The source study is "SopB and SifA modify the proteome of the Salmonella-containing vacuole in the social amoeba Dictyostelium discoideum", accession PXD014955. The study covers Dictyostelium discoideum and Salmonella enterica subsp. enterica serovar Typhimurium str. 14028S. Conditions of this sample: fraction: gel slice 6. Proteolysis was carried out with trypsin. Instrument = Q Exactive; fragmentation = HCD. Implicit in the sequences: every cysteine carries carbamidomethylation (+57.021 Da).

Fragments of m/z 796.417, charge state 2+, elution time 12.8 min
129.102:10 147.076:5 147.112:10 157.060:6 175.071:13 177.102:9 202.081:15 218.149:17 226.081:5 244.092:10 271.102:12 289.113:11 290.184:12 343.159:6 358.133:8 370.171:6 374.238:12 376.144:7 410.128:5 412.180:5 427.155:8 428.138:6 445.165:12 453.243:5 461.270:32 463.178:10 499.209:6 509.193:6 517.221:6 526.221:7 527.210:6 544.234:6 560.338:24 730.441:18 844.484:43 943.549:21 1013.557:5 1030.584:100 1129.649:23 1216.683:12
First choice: SSSNSVSVNGIVSGVAK
ID confidence: 99%
Mods: none
Elemental formula: C65H114N20O26
Matched intensity: 82%
Bond coverage: 12 of 16
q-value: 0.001
Source protein: Extracellular superoxide dismutase [Cu-Zn] 2 (sodB, Q54RN1)
Position in protein: 235-251
Taxon: Dictyostelium discoideum
Measured neutral mass: 1590.819 Da
Order not fixed by the main ion series: S3-N4, G10-I11, G14-V15
Annotated peaks:
147.112	y1 +K
218.149	y2 +A
374.238	y4 +GV
461.270	y5 +S
560.338	y6 +V
730.441	y8 +GI
844.484	y9 +N
943.549	y10 +V
1030.584	y11 +S
1129.649	y12 +V
1216.683	y13 +S
175.071	b2 +SS
376.144	b4 +SN
463.178	b5 +S
129.102	y1-H2O
1013.557	y11-NH3
157.060	b2-H2O
244.092	b3-H2O
358.133	b4-H2O
445.165	b5-H2O
544.234	b6-H2O
147.076	a2
202.081	int SN
271.102	int SSN-H2O
289.113	int SSN